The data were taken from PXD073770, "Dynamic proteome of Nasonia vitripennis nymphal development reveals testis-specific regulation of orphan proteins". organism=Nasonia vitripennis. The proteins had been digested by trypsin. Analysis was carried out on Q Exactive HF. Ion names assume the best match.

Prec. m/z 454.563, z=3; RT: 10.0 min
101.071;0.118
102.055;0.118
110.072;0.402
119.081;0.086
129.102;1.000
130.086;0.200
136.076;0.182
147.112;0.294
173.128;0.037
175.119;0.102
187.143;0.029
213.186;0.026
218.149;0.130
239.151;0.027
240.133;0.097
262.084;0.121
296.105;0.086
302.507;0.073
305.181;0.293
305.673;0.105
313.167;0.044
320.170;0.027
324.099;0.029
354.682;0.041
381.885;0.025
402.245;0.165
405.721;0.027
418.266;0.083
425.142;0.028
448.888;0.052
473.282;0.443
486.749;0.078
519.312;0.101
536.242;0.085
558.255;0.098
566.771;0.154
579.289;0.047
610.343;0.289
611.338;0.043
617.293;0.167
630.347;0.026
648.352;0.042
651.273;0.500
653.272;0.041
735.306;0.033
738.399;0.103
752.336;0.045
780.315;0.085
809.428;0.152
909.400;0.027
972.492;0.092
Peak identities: 101.071 = immonium Q | 110.072 = immonium H | 136.076 = immonium Y | 175.119 = y1 | 262.084 = int(TC(cam)) | 296.105 = int(C(cam)Y-CO) | 305.673 = y5^2 | 324.099 = int(C(cam)Y) | 402.245 = y3 | 448.888 = p-NH3^3 | 473.282 = y4 | 486.749 = y8^2 | 536.242 = b9-NH3^2 | 558.255 = y9-NH3^2 | 566.771 = y9^2 | 610.343 = y5 | 617.293 = y10^2 | 735.306 = b6-NH3 | 738.399 = y6 | 752.336 = b6 | 809.428 = y7 | 972.492 = y8
Top candidate: KTC(cam)YAQHAQVR
Posterior probability: 99%
Runners-up: nothing close
Mods: carbamidomethylation on C3
Theoretical neutral mass: 1360.6670 Da
Matched intensity: 46%
Cleavages seen: 9 of 10
Protein: Small ribosomal subunit protein eS1 (100115751, A0A7M7LJ09)
Protein positions: 155-165
Taxon: Nasonia vitripennis
Residues whose order the peaks leave open: Q9-V10